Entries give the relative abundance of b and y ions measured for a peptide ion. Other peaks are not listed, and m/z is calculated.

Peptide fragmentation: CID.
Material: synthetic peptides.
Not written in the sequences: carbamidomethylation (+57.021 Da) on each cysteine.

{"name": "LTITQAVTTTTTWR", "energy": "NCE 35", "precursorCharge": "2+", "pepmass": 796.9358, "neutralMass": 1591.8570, "mzs": [866.437,765.389,965.505,664.341,1036.542,563.294,462.246,727.435,628.366,361.198,1164.601,1265.648,828.483,1418.753,557.329,689.870,740.394,633.328,929.530,1030.578,429.271,582.804,1131.626,1232.673,1378.733,483.256,328.223,433.722], "intensities": [100.0,92.0,59.2,56.9,49.3,38.9,30.6,26.1,20.9,20.8,18.3,17.5,11.9,11.0,10.3,10.1,9.8,9.1,7.6,6.8,6.4,6.1,5.0,3.9,2.6,2.3,1.5,0.7], "label": ["y7","y6","y8","y5","y9","y4","y3","b7","b6","y2","y10","y11","b8","b13","b5","y12²⁺","y13²⁺","y11²⁺","b9","b10","b4","y10²⁺","b11","b12","y12","y8²⁺","b3","y7²⁺"]}

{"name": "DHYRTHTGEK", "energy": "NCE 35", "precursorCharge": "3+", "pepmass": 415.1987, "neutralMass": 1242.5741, "mzs": [336.669,337.156,405.686,496.251,549.242,253.093,434.225,414.720,456.210,286.145,564.781,484.720,147.113,286.632,333.177,217.616,571.283,167.092,416.156,810.364,276.155,127.050,208.582], "intensities": [100.0,100.0,31.6,31.3,14.1,10.9,7.1,2.8,2.6,2.1,1.7,1.6,1.4,1.2,1.1,1.0,0.8,0.7,0.7,0.7,0.7,0.3,0.3], "label": ["y6²⁺","b5²⁺","b6²⁺","y8²⁺","b9²⁺","b2","y4","y7²⁺","b7²⁺","y5²⁺","y9²⁺","b8²⁺","y1","b4²⁺","y3","y4²⁺","y5","y3²⁺","b3","b6","y2","b2²⁺","b3²⁺"]}

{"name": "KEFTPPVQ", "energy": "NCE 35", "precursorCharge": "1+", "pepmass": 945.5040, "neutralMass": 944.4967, "mzs": [440.250,799.435,541.298,343.198,506.261,817.409,603.314,688.366,700.366,405.213], "intensities": [100.0,40.6,10.0,4.6,3.6,2.4,2.2,1.6,1.0,0.7], "label": ["y4","b7","y5","y3","b4","y7","b5","y6","b6","b3"]}

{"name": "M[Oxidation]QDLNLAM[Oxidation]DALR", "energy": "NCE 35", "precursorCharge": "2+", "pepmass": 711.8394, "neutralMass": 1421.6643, "mzs": [692.340,919.467,1147.578,805.424,621.302,731.339,504.212,1032.551,391.128,474.267,618.255,574.292,1248.560,359.240,802.376,288.203,276.101,949.412,1064.439,1135.476,638.322,1275.636,460.237,516.779,403.215,346.673], "intensities": [100.0,79.6,56.9,42.3,40.3,34.7,34.6,32.9,24.2,19.7,18.6,16.4,13.6,11.7,10.5,10.2,9.8,7.6,7.4,6.3,3.3,3.0,1.6,1.0,0.6,0.3], "label": ["y6","y8","y10","y7","y5","b6","b4","y9","b3","y4","b5","y10²⁺","b11","y3","b7","y2","b2","b8","b9","b10","y11²⁺","y11","y8²⁺","y9²⁺","y7²⁺","y6²⁺"]}

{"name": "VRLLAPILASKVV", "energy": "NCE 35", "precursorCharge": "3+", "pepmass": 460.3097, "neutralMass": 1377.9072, "mzs": [631.421,438.805,503.319,325.721,581.887,616.403,308.705,763.519,432.282,382.263,474.324,553.382,413.773,517.840,345.250,217.155,650.435,729.487,482.345,449.292,185.134,876.603,252.163,1034.672,947.640,277.195,826.540,256.177,562.376,505.834,1162.767,897.577], "intensities": [100.0,54.0,44.2,31.2,31.0,25.7,21.8,20.9,18.0,17.2,14.8,10.4,9.9,7.8,3.6,2.4,1.6,1.5,1.1,1.1,0.9,0.9,0.7,0.7,0.4,0.3,0.2,0.1,0.1,0.1,0.1,0.1], "label": ["b12²⁺","b8²⁺","y5","b6²⁺","b11²⁺","y6","y6²⁺","b7","y4","b7²⁺","b9²⁺","b5","y8²⁺","b10²⁺","y3","y2","b6","y7","b4","y9²⁺","b3²⁺","b8","y5²⁺","b10","b9","b5²⁺","y8","b2","y11²⁺","y10²⁺","b11","y9"]}

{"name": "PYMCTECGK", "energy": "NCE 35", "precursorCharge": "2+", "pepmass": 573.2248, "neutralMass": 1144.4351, "mzs": [885.326,754.286,261.123,1048.390,594.255,364.165,524.698,552.195,392.164,493.208,782.285,942.315,999.337,443.167,204.134,653.242,247.107,377.647], "intensities": [100.0,38.6,29.6,18.2,13.7,11.2,7.8,7.3,6.4,5.8,4.7,3.1,3.1,2.4,1.3,1.3,0.3,0.3], "label": ["y7","y6","b2","y8","y5","y3","y8²⁺","b4","b3","y4","b6","b7","b8","y7²⁺","y2","b5","y4²⁺","y6²⁺"]}

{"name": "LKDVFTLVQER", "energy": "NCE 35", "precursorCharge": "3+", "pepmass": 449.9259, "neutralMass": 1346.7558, "mzs": [432.220,531.289,409.245,266.148,322.690,817.482,704.398,304.162,373.214,644.373,522.808,603.350,458.779,352.703,216.614,745.420,242.186,916.550,587.329,302.179,175.119,456.282,617.843,553.796,357.213,496.282,892.489,1044.609], "intensities": [100.0,83.4,37.6,26.9,21.7,19.0,17.3,16.4,15.4,14.8,11.7,11.3,10.9,7.8,5.0,3.7,3.3,2.6,2.5,2.4,2.3,2.3,1.6,1.4,1.2,0.5,0.1,0.1], "label": ["y3","y4","b7²⁺","y4²⁺","y5²⁺","b7","b6","y2","y6²⁺","y5","b9²⁺","b5","b8²⁺","b6²⁺","y3²⁺","y6","b2","b8","b10²⁺","b5²⁺","y1","b4","y10²⁺","y9²⁺","b3","y8²⁺","y7","b9"]}

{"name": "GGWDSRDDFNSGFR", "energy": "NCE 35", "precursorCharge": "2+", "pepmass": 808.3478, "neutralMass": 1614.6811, "mzs": [600.773,727.352,889.344,842.379,774.317,957.406,1441.577,1150.455,580.284,658.287,659.290,466.241,1036.412,1294.508,1237.487,751.326,557.257,379.209,721.292,779.837,416.156,503.188,301.130,322.187,619.247,647.758,445.175,1113.507,1200.539,1315.566,479.207], "intensities": [100.0,46.3,38.3,17.9,13.9,10.1,4.4,3.8,3.6,3.4,3.4,3.1,2.3,2.3,2.2,1.8,1.7,1.6,0.9,0.8,0.7,0.7,0.6,0.5,0.5,0.3,0.3,0.2,0.2,0.1,0.1], "label": ["y10²⁺","y6","b8","y7","b7","y8","b13","b10","y5","y11²⁺","b6","y4","b9","b12","b11","y12²⁺","y9²⁺","y3","b13²⁺","y13²⁺","b4","b5","b3","y2","b11²⁺","b12²⁺","b8²⁺","y9","y10","y11","y8²⁺"]}

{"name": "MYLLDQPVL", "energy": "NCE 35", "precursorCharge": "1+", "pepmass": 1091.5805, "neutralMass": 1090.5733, "mzs": [764.365,960.486,960.540,797.477,408.195,636.306,456.282,521.279,684.393,861.417,328.223,571.309], "intensities": [100.0,53.2,53.2,16.8,12.4,12.2,7.8,7.6,7.2,6.0,4.7,4.5], "label": ["b6","b8","y8","y7","b3","b5","y4","b4","y6","b7","y3","y5"]}

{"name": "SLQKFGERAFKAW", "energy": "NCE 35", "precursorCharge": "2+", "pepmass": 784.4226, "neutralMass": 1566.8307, "mzs": [682.378,646.859,1111.568,964.500,1164.616,604.345,1239.663,620.335,582.812,1017.548,684.365,946.510,404.229,907.478,778.436,1292.711,482.754,329.182,551.298,457.277,276.134,661.367,622.335,556.288,740.907,509.277,1367.722,790.409,1363.748,454.243,331.187], "intensities": [100.0,86.5,43.7,43.2,20.9,11.8,11.6,10.6,9.4,9.2,9.0,8.1,7.2,6.4,5.5,4.1,3.5,3.2,3.1,2.6,2.5,2.4,2.4,2.3,2.3,2.0,1.7,1.6,0.5,0.2,0.1], "label": ["b12²⁺","b11²⁺","y9","y8","b10","b5","y10","y10²⁺","b10²⁺","b9","y11²⁺","b8","y3","y7","y6","b11","y8²⁺","b3","y4","b4","y2","b6","y5","y9²⁺","y12²⁺","b9²⁺","y11","b7","b12","y7²⁺","b6²⁺"]}

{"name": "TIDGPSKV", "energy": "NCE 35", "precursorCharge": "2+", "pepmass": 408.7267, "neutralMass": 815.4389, "mzs": [602.314,215.139,487.287,330.166,699.367,430.266,350.187,387.187,358.203,246.181,571.272,715.398,118.086,301.661,333.213,484.240,244.147], "intensities": [100.0,30.0,11.1,6.8,4.8,3.6,3.2,1.9,1.0,1.0,0.8,0.6,0.5,0.4,0.4,0.1,0.1], "label": ["y6","b2","y5","b3","b7","y4","b7²⁺","b4","y7²⁺","y2","b6","y7","y1","y6²⁺","y3","b5","y5²⁺"]}

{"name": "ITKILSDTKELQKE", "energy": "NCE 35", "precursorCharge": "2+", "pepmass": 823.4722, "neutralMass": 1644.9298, "mzs": [749.946,1077.542,1190.626,875.483,1370.789,456.318,771.461,1303.710,716.406,1242.730,990.510,569.402,766.930,438.245,685.898,646.341,1129.646,1000.604,774.436,517.298,276.155,656.434,343.234,872.509,652.359,386.234,1431.805,404.214,621.869,539.275,595.817,565.327,436.758,1498.884], "intensities": [100.0,74.1,69.9,53.8,42.3,39.1,32.9,29.6,29.2,27.3,23.4,21.9,20.5,18.3,17.0,14.5,12.9,12.2,11.8,10.4,10.3,9.3,7.9,6.0,5.6,4.9,3.2,3.0,2.4,2.3,1.1,1.0,0.4,0.2], "label": ["b13²⁺","y9","y10","y7","b12","b4","b7","y11","y12²⁺","b11","y8","b5","y13²⁺","y7²⁺","b12²⁺","y5","b10","b9","y6","y4","y2","b6","b3","b8","y11²⁺","b7²⁺","y12","y3","b11²⁺","y9²⁺","y10²⁺","b10²⁺","b8²⁺","b13"]}